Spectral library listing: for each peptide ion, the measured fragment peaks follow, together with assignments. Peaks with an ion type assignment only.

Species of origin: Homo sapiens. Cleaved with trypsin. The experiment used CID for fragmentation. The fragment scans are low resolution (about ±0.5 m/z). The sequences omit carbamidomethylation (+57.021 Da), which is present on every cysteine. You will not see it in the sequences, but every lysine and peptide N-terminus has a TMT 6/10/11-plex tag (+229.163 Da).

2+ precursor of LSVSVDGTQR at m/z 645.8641
988.46|31 = b8
948.38|180 = y9
887.42|40 = b7
862.15|27 = y8 iso1
861.32|53 = y8
831.49|64 = b6 iso1
830.38|967 = b6
762.23|85 = y7
675.32|48 = y6
636.87|280 = prec-H2O++
616.21|94 = b4
576.13|44 = y5
529.26|82 = b3
511.23|41 = b3-H2O
462.24|67 = y4 iso1
461.21|999 = y4
443.19|71 = y4-H2O
430.12|115 = b2
343.27|143 = b1
315.25|57 = a1
Confidence: 0.99

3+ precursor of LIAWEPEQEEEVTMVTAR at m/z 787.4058
1068.47|43 = b7
1035.43|74 = y9
1008.00|673 = b15++
958.06|63 = b14++
907.36|66 = y8 iso1
906.28|103 = y8
892.77|435 = b13++
842.26|999 = b12++ or b5
792.52|64 = b11++
777.49|80 = y7
760.21|659 = y13++
751.14|141 = y13-H2O++ or y13-NH3++
727.86|102 = b10++
714.40|64 = b4 iso1
713.42|156 = b4
679.29|184 = y6 iso1
678.23|355 = y6
578.33|102 = y5 iso1
577.22|294 = y5
527.41|58 = b3
456.27|63 = b2
447.28|92 = y4 iso1
446.25|369 = y4
347.30|325 = y3
246.16|72 = y2
Confidence: 0.99